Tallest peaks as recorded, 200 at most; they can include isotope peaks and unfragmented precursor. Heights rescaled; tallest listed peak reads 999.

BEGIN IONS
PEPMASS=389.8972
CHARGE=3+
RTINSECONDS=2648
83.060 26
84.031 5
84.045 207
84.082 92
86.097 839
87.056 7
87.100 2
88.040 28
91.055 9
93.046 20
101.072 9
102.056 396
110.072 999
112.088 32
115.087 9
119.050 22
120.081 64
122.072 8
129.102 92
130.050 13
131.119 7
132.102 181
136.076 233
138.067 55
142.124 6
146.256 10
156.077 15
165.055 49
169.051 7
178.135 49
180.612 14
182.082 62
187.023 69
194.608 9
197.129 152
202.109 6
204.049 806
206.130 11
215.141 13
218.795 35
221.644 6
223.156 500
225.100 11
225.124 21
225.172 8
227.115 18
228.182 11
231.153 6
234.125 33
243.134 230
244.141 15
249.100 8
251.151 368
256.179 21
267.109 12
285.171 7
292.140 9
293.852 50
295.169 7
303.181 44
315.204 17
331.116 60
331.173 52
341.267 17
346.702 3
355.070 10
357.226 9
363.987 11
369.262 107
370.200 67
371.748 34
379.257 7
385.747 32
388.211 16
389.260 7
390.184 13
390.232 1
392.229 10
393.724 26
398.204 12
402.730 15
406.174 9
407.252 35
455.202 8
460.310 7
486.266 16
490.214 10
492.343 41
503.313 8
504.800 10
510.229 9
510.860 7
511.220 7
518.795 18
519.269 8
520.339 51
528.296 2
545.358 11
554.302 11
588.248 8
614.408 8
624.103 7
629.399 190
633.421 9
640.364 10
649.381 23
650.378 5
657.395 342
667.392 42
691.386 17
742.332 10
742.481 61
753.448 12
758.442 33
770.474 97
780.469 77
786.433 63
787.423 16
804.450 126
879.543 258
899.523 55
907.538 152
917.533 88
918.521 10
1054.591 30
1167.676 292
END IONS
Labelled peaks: 132.102 y1, 398.204 y3, 667.392 y5, 780.469 y6, 917.533 y7, 251.151 b2, 388.211 b3, 194.608 b3^2, 657.395 b5, 770.474 b6, 385.747 b6^2, 907.538 b7, 518.795 b8^2, 243.134 y2-H2O, 649.381 y5-H2O, 899.523 y7-H2O, 370.200 b3-H2O, 640.364 b5-NH3, 753.448 b6-NH3, 223.156 a2, 629.399 a5, 742.481 a6, 879.543 a7, 1167.676 precursor, 249.100 int. HE-H2O, 267.109 int. HE, 407.252 int. HLR, 520.339 int. IHLR, 84.045 immonium E-H2O, 86.097 immonium L/I, 102.056 immonium E, 110.072 immonium H, 112.088 immonium R-NH3, 87.100 immonium L/I isotope, 650.378 y5-H2O isotope
Plausible peptides:
- HIHLRIHEL - very high
Molecular formula: C53H86N18O12; Calculated mass: 1166.6673 Da; Share of listed intensity explained: 64%; Organism: Homo sapiens; Precursor neutral mass: 1166.670 Da; Stretches of unproven order: H1-I2

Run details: Taxon: Homo sapiens. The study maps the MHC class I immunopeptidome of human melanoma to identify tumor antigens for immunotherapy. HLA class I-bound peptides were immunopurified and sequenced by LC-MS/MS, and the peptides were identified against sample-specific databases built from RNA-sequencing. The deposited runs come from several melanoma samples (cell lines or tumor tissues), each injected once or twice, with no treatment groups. Experimental condition: extract: MHC class I immunoprecipitated peptides. Digestion enzyme: none used. Instrument used: orbitrap.